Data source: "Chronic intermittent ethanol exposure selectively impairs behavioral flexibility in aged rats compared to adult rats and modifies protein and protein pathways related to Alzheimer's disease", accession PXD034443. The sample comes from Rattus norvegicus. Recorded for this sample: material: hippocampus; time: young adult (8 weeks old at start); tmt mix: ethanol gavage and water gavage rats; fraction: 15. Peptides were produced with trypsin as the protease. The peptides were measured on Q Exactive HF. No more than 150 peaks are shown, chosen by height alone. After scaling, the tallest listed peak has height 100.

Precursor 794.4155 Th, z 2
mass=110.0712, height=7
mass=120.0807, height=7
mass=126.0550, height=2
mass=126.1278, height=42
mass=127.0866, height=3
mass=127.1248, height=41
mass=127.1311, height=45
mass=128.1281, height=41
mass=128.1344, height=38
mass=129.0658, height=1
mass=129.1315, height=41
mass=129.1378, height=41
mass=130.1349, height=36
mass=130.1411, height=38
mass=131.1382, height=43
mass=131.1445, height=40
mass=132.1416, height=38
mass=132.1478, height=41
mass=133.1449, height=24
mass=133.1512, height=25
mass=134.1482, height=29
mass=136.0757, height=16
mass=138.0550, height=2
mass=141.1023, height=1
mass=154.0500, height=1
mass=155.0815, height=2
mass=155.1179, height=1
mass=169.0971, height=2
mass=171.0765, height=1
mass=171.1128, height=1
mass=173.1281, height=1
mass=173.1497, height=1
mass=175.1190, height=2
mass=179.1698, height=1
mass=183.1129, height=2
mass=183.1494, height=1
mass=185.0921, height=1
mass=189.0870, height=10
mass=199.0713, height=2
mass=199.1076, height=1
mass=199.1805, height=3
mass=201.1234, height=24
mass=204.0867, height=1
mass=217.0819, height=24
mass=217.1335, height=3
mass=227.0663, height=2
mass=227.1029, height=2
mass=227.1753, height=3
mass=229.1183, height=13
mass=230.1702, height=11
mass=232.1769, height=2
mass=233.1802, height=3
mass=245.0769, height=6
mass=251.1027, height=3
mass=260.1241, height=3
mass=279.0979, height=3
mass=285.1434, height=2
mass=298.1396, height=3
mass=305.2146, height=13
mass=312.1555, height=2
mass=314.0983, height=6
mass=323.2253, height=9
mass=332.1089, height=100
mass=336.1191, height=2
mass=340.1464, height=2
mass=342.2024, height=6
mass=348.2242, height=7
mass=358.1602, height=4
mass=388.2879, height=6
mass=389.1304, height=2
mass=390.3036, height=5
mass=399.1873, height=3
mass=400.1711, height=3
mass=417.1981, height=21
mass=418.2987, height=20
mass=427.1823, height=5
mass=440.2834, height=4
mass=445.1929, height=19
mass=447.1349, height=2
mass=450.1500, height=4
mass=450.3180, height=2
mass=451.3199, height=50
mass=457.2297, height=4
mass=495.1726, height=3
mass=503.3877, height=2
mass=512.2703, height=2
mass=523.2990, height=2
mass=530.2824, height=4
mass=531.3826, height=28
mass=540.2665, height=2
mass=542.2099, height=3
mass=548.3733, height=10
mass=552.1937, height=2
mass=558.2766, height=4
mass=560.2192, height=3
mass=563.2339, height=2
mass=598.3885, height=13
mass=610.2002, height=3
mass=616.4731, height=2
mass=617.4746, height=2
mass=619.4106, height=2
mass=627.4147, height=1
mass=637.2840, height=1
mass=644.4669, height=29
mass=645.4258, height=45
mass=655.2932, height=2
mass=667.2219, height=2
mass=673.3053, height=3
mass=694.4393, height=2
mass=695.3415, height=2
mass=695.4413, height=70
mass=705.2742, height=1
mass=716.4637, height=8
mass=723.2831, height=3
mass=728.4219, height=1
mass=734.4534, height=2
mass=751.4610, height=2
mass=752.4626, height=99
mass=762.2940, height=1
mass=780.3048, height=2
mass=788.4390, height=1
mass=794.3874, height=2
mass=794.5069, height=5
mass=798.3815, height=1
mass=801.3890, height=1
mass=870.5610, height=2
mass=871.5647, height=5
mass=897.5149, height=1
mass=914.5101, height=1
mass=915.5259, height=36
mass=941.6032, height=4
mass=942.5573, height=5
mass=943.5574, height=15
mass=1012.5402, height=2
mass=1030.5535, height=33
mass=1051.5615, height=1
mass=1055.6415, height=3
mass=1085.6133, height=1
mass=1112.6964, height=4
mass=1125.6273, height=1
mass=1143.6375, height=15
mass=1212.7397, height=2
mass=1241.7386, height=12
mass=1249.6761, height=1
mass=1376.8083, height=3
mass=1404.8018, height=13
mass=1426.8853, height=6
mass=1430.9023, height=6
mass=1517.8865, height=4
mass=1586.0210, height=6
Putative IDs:
- SEDILDYGPFK(tmtpro) (near certain, 99%)
Formula: C67[13C]7H111N13[15N]2O23; Protein match: Dolichyl-diphosphooligosaccharide--protein glycosyltransferase subunit 1 (Rpn1, P07153); Protein positions: 192-202; Protein's organism: Rattus norvegicus; Neutral mass: 1586.816 Da; Residues whose order the peaks leave open: S1-E2
Assignments: Imm-F at 120.0807; tag reporter at 126.1278; int(GP-CO) at 127.0866; tag reporter at 127.1248; tag reporter at 127.1311; tag reporter at 128.1281; tag reporter at 128.1344; tag reporter at 129.1315; tag reporter at 129.1378; tag reporter at 130.1349; tag reporter at 130.1411; tag reporter at 131.1382; tag reporter at 131.1445; tag reporter at 132.1416; tag reporter at 132.1478; tag reporter at 133.1449; tag reporter at 133.1512; tag reporter at 134.1482; Imm-Y at 136.0757; int(GP) at 155.0815; a2 at 189.0870; b2-H2O at 199.0713; int(IL-CO) at 199.1805; int(DI-CO) at 201.1234; b2 at 217.0819; int(ED-H2O) at 227.0663; int(IL) at 227.1753; int(DI) at 229.1183; int(ED) at 245.0769; int(DY-CO) at 251.1027; int(DY) at 279.0979; whole tag at 305.2146; b3-H2O at 314.0983; b3 at 332.1089; int(DYG) at 336.1191; int(DIL) at 342.2024; int(EDI) at 358.1602; a4 at 417.1981; b4-H2O at 427.1823; b4 at 445.1929; y1 at 451.3199; int(DILD) at 457.2297; a5 at 530.2824; b5-H2O at 540.2665; b5 at 558.2766; y2 at 598.3885; b6-H2O at 655.2932; b6 at 673.3053; y3 at 695.4413; y4-H2O at 734.4534; y4 at 752.4626; y5 at 915.5259; y6-H2O at 1012.5402; y6 at 1030.5535; y7-H2O at 1125.6273; y7 at 1143.6375